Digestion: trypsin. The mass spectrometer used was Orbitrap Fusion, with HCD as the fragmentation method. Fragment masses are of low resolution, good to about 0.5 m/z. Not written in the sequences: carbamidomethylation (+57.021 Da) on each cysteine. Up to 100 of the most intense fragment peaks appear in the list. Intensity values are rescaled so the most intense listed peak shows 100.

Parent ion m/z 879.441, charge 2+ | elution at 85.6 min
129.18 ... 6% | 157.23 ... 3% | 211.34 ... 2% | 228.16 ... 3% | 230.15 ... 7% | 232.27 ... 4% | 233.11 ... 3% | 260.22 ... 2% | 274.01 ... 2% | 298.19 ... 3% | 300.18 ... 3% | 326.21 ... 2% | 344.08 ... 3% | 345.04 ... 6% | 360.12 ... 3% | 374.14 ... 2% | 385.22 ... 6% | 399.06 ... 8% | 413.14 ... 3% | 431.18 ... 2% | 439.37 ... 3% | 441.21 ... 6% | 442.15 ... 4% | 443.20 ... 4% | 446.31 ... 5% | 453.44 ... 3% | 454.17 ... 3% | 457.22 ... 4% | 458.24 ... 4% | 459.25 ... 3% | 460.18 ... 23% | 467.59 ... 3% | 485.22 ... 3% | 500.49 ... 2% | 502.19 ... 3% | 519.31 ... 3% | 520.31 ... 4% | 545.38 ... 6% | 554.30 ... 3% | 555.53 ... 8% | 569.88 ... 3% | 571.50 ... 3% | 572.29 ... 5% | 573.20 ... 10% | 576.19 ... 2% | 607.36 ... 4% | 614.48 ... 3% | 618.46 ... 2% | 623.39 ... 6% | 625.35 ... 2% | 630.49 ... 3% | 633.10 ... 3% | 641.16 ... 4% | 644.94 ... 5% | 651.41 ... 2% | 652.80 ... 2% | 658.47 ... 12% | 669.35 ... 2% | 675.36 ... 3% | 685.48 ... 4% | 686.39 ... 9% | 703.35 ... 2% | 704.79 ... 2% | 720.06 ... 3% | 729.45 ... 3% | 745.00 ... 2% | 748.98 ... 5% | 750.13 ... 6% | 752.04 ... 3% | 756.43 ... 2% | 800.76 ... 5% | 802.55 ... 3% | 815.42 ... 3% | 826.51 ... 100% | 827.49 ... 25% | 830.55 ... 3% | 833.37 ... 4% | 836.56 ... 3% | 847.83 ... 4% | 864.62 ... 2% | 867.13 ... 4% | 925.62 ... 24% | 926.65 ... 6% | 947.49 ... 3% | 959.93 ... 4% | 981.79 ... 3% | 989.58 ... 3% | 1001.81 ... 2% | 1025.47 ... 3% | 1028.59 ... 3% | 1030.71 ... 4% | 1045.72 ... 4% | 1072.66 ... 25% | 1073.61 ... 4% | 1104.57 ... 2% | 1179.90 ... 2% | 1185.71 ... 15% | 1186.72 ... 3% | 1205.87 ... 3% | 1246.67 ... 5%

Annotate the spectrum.
826.51 -> y8, 1072.66 -> y10, 827.49 -> y8 13C, 925.62 -> y9, 460.18 -> b4, 1185.71 -> y11, 658.47 -> y6, 573.20 -> b5, 686.39 -> b6, 230.15 -> b2, 926.65 -> y9 13C, 446.31 -> y4, 833.37 -> b7, 232.27 -> y2, 1073.61 -> y10 13C, 443.20 -> b4-NH3, 1186.72 -> y11 13C, 815.42 -> b7-H2O, 729.45 -> y7, 669.35 -> b6-NH3

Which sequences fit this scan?
NDDDILFVPAPDTIGR [99%]

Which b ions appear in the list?
b2, b4, b5, b6 and b7.

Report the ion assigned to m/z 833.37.
The peak at m/z 833.37 is the ion b7, which here means the first 7 residues (NDDDILF), charge 1+.

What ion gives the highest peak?
m/z: 826.51 | Ion: y8 | Description: the last 8 residues (PAPDTIGR), charge 1+

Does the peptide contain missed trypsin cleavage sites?
There are none.